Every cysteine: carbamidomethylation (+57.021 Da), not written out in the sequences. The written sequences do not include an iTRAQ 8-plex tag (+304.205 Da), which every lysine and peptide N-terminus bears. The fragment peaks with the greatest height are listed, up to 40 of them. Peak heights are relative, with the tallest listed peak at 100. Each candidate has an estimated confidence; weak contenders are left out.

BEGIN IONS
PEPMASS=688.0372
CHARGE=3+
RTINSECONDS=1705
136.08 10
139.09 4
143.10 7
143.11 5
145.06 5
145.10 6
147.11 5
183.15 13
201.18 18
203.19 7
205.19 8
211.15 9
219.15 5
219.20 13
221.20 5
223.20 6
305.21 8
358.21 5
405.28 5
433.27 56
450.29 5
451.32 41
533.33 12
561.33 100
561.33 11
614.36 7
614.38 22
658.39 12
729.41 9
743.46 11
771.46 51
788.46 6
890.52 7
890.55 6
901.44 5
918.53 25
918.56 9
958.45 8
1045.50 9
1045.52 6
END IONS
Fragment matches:
ion	m/z
imm(Y)	136.08
whole tag	305.21
internal PLF	358.21
a1	405.28
b1	433.27
y1	451.32
a2	533.33
b2	561.33
y2	614.38
b3	658.39
y3	729.41
b4	771.46
b5	918.53
y7	1045.52
Proposed peptide: QQPLFVSGGDDYK
Reliability: confident
PTMs: only the fixed ones; Formula: C79[13C]14H144N22[15N]2O28; Precursor mass error: -4.6 ppm; Intensity explained: 49%; Cleavages seen: 9 of 12; Protein match: Coatomer subunit alpha (COPA, A0ABI7WVH3); Position in protein: 62-74; Protein's organism: Felis catus; Neutral mass: 2061.090 Da; Order not fixed by the main ion series: S7-D10

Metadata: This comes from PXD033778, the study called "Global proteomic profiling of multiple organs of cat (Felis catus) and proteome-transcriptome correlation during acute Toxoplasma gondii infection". Organism of origin: Felis catus. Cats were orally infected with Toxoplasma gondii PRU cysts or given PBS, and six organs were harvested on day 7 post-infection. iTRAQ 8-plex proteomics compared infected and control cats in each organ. Conditions of this sample: time: 7 days post-infection. Digestion: trypsin. Data were collected on TripleTOF 5600.